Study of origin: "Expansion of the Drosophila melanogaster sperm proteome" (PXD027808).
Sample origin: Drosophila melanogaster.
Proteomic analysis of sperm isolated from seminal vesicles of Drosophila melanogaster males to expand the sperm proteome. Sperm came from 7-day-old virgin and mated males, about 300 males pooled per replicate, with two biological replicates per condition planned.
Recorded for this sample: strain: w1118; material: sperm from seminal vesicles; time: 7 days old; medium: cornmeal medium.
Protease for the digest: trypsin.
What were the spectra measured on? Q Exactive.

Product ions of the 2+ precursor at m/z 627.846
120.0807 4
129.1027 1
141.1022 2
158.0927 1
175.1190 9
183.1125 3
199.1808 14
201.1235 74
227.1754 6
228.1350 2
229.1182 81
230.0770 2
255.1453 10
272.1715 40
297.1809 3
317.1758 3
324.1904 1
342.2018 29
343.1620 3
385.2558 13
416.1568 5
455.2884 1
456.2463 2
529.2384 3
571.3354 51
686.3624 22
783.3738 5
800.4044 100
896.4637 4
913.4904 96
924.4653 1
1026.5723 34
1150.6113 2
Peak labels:
175.1190 → y1 +R
272.1715 → y2 +P
385.2558 → y3 +L
571.3354 → y4 +W
686.3624 → y5 +D
800.4044 → y6 +N
913.4904 → y7 +L
1026.5723 → y8 +L
229.1182 → b2 +DL
342.2018 → b3 +L
455.2884 → b4 +L
158.0927 → y1-NH3
255.1453 → y2-NH3
783.3738 → y6-NH3
896.4637 → y7-NH3
324.1904 → b3-H2O
201.1235 → a2
199.1808 → LL-CO internal
227.1754 → LL internal
228.1350 → LN internal
230.0770 → ND internal
343.1620 → LND internal
416.1568 → NDW internal
456.2463 → LLND internal
529.2384 → LNDW internal
Best match: DLLLNDWLPR
Probability correct: 99%
Alternatives: none close
Formula: C58H91N15O16
Intensity explained: 97%
Bonds covered: 8 of 9
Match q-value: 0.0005
Protein match: Dynein, axonemal, heavy chain 3, isoform D (Dnah3, Q9VZ77)
Residues: 576-585
Protein's organism: Drosophila melanogaster
Order taken from the database: D1-L2